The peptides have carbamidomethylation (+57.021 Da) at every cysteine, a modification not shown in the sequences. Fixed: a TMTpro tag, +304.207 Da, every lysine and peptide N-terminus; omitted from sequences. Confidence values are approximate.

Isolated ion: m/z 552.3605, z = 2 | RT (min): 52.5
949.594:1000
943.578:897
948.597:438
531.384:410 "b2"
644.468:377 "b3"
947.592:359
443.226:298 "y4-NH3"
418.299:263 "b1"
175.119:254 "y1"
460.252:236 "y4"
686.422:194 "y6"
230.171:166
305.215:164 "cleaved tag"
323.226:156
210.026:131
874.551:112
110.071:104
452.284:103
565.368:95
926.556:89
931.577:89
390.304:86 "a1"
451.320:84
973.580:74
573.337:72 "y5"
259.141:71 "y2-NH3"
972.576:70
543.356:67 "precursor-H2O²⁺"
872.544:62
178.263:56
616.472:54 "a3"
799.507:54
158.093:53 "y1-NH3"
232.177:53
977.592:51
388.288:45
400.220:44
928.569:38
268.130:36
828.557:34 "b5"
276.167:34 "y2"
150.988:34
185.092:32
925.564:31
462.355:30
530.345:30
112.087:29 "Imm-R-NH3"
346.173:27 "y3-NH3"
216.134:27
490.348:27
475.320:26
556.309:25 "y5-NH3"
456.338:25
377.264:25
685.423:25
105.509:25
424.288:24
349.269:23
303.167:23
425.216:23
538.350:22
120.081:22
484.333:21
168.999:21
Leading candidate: LLIPSTR (very likely, 95%)
Molecular formula: C44[13C]7H91N11[15N]2O13; Intensity explained: 36%; Bond coverage: 5 of 6

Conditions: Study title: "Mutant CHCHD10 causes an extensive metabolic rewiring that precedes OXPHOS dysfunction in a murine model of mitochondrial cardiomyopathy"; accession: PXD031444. The sample was taken from Mus musculus. Experimental condition: material: heart. Digestion enzyme: trypsin. Setup: Orbitrap Fusion Lumos, HCD.